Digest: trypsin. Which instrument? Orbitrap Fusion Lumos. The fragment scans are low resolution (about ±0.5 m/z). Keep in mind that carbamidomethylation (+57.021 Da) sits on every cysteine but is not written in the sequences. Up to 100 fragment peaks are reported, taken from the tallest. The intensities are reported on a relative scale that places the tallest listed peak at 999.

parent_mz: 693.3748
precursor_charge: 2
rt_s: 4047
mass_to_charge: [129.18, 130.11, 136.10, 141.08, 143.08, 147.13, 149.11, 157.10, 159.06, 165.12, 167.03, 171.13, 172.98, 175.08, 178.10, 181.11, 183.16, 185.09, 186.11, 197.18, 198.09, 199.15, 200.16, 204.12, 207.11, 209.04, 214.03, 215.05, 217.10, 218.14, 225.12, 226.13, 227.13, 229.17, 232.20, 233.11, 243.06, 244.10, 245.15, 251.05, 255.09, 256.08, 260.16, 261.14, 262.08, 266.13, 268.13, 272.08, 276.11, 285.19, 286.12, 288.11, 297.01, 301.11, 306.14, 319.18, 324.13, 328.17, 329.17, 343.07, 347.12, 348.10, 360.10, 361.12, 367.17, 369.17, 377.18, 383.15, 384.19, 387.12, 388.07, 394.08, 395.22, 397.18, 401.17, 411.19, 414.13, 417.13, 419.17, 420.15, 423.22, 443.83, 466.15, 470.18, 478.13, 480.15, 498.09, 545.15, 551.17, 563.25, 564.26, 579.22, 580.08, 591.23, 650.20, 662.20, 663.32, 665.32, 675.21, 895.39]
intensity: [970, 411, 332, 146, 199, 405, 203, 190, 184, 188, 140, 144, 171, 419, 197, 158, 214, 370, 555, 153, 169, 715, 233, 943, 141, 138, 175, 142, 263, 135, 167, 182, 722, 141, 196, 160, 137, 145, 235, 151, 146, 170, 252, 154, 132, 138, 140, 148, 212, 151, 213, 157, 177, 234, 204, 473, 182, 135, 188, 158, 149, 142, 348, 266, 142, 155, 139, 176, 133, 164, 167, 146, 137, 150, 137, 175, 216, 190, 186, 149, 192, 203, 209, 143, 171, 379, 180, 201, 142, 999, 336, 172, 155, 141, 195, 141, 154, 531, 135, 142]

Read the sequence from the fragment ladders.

The precursor, m/z 693.3748 with charge state 2+, has neutral mass 1384.735 Da.

y ions: C-terminus first, starting mass water plus a proton (19.018):
y1 147.13: +128.11 = K/Q
y2 204.12: +56.99 = G
y3 319.18: +115.06 = D
y4 466.15: +146.97 = F
y5 563.25: +97.10 = P
Between the last y ion and the whole peptide (MH+): 822.49 = a stretch that the mass alone does not identify

The b ladder begins at 1.007 (a proton) and is read from the N-terminus:
b2 227.13: +226.12 = tentatively E + P, or L/I + L/I, order unknown
b3 328.17: +101.04 = T

Joining the ladders at b 328.17 and y 563.25: 495.33 = a stretch that the mass alone does not identify

What the steps support is [226.12]T[495.33]PFDG(K/Q); they leave the rest open.

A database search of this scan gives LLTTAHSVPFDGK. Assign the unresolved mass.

- LL: calculated 226.168, observed 226.12
- TAHSV: calculated 495.244, observed 495.33
Calculated mass 1384.735 Da; observed 1384.735 Da.

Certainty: very strong, 99%
Ions assigned:
ion	m/z
y1-H2O	129.18
y1	147.13
y2-H2O	186.11
a2	199.15
y2	204.12
b2	227.13
y3-H2O	301.11
y3	319.18
b3	328.17
b4-H2O	411.19
y4	466.15
y5	563.25
y5 13C	564.26